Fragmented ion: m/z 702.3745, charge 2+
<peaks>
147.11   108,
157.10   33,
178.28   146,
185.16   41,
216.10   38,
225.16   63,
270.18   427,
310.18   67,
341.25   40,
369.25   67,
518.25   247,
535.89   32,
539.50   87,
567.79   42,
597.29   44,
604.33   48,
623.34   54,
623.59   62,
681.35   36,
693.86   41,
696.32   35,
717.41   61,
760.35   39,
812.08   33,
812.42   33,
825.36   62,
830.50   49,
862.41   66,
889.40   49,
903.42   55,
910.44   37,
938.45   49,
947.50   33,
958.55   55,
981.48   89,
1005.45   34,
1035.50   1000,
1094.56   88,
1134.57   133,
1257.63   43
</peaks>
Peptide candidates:
1. GVIVPLEQEYEK, 0.98
Error: +0.0 ppm; Backbone bonds with an ion: 7 of 11; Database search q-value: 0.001; Peptide ends: one end was not made by the enzyme; Residues the ladder does not order: G1-V2, Q8-E11
Peaks accounted for: y1 at 147.11; b2 at 157.10; b3 at 270.18; a4 at 341.25; b4 at 369.25; y8^2+ at 518.25; y9^2+ at 567.79; int(PLEQE) at 597.29; parent-NH3^2+ at 693.86; y5 at 696.32; int(PLEQEY) at 760.35; y6 at 825.36; y7 at 938.45; y8 at 1035.50; y9 at 1134.57; b11 at 1257.63

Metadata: The study covers Homo sapiens and Mus musculus. Sample details: genotype: JMJD5 wild type. Enzyme used for proteolysis: trypsin. Spectra were recorded on Orbitrap Fusion Lumos using HCD fragmentation.